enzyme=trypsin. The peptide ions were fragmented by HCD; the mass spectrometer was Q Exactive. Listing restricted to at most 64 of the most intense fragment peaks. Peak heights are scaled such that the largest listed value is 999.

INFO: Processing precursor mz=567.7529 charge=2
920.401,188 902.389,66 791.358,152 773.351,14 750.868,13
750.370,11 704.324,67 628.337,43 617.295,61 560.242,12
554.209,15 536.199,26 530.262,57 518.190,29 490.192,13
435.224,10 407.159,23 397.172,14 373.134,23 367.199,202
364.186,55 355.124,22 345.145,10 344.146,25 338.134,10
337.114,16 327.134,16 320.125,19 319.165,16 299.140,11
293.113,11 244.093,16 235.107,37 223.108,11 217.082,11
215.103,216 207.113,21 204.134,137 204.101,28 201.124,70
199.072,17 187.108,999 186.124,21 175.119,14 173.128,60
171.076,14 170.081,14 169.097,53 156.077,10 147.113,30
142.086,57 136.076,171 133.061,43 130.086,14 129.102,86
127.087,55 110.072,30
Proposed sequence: DVESSSYYGK - secure
Modified residues: none
Chemical formula: C49H71N11O20
Calculated mass: 1133.4877 Da
Precursor mass error: +3.1 ppm
Cleavages seen: 8 of 9
Residues whose order the peaks leave open: D1-V2
Peaks accounted for: y1 +K at 147.113, y2 +G at 204.134, y3 +Y at 367.199, y4 +Y at 530.262, y5 +S at 617.295, y6 +S at 704.324, y7 +S at 791.358, y8 +E at 920.401, b2 +DV at 215.103, b3 +E at 344.146, y1-H2O at 129.102, y1-NH3 at 130.086, y2-H2O at 186.124, y7-H2O at 773.351, y8-H2O at 902.389, a2 at 187.108, ES-H2O internal at 199.072, ES internal at 217.082, YY-CO internal at 299.140, SSY-H2O internal at 320.125, YY internal at 327.134, SSY internal at 338.134, imm(Y) at 136.076